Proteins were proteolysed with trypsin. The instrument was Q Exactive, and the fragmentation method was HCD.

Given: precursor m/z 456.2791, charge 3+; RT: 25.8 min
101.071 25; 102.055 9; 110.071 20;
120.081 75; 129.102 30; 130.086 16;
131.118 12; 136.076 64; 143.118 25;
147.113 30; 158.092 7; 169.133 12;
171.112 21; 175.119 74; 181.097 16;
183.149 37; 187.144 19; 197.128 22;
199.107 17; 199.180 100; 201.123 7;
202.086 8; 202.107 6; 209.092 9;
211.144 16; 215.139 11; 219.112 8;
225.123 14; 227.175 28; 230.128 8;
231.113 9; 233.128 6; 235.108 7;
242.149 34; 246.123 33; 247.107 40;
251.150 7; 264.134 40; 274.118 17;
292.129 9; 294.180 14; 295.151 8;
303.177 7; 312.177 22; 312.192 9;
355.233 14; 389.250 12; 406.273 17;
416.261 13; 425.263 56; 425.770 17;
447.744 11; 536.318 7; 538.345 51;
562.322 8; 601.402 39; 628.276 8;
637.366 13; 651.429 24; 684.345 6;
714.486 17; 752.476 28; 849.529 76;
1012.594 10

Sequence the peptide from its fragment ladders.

The neutral mass of the precursor (m/z 456.2791, 3+) is 1365.815 Da.

y ladder, starting at 19.018 for water plus a proton, read from the C-terminus:
y1 175.119: +156.101 = R
y2 312.177: +137.058 = H
y3 425.263: +113.086 = L/I
y4 538.345: +113.082 = L/I
y5 651.429: +113.084 = L/I
y6 752.476: +101.047 = T
y7 849.529: +97.053 = P
y8 1012.594: +163.065 = Y
Mass difference, last y ion to MH+: 354.23 = a stretch that the mass alone does not identify

b series | from N-terminus | start H+ (1.007):
b2 227.175: +226.168 = possibly L/I + L/I
b3 355.233: +128.058 = Q

The steps fix [226.168 Da]QYPTLLLHR, where a mass stands for residues that they leave open. Leu and Ile weigh the same, so both are written L.

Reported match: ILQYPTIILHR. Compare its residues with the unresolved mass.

- IL: calculated 226.168, observed 226.168
Calculated mass 1365.813 Da; observed 1365.815 Da.

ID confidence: firm, 99%
Explained peaks:
m/z 175.119: y1
m/z 312.177: y2
m/z 425.263: y3
m/z 538.345: y4
m/z 651.429: y5
m/z 752.476: y6
m/z 849.529: y7
m/z 1012.594: y8
m/z 227.175: b2
m/z 355.233: b3
m/z 158.092: y1-NH3
m/z 295.151: y2-NH3
m/z 416.261: y7-H2O^2
m/z 199.180: a2
m/z 171.112: int(PT-CO)
m/z 181.097: int(PT-H2O)
m/z 187.144: int(TI-CO)
m/z 197.128: int(TI-H2O)
m/z 199.107: int(PT)
m/z 215.139: int(TI)
m/z 242.149: int(LQ)
m/z 251.150: int(LH)
m/z 264.134: int(QY-CO)
m/z 292.129: int(QY)
m/z 294.180: int(PTI-H2O)
m/z 312.192: int(PTI)
m/z 101.071: Q immonium
m/z 110.071: H immonium
m/z 136.076: Y immonium